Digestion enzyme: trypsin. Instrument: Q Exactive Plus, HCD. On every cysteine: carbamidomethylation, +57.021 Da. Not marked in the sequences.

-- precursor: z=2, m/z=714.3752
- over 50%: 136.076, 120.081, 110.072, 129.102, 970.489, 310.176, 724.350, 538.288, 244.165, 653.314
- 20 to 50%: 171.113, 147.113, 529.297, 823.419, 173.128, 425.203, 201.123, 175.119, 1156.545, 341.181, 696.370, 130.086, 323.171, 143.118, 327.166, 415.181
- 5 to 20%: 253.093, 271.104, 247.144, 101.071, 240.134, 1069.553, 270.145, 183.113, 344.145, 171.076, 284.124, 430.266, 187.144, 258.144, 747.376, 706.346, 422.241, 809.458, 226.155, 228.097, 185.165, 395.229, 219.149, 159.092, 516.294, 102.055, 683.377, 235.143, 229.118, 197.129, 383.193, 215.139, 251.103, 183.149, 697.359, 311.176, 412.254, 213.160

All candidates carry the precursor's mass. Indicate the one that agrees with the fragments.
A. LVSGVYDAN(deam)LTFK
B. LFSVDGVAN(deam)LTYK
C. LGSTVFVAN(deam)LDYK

C
Count of matched b and y ions: 3 for A, 2 for B and 11 for C.

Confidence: 99%
Identified fragments: F immonium = 120.08; y1-H2O = 129.10; y1-NH3 = 130.09; Y immonium = 136.08; a2 = 143.12; y1 = 147.11; b2 = 171.11; int(TV-CO) = 173.13; int(TV-H2O) = 183.11; int(TV) = 201.12; int(VF-CO) = 219.15; int(N(deam)L) = 229.12; b3-H2O = 240.13; int(VF) = 247.14; b3 = 258.14; y2 = 310.18; b4-H2O = 341.18; int(N(deam)LD) = 344.15; int(AN(deam)LD) = 415.18; y3 = 425.20; y4 = 538.29; y5 = 653.31; y6-H2O = 706.35; y6 = 724.35; y7 = 823.42; y8 = 970.49; y9 = 1069.55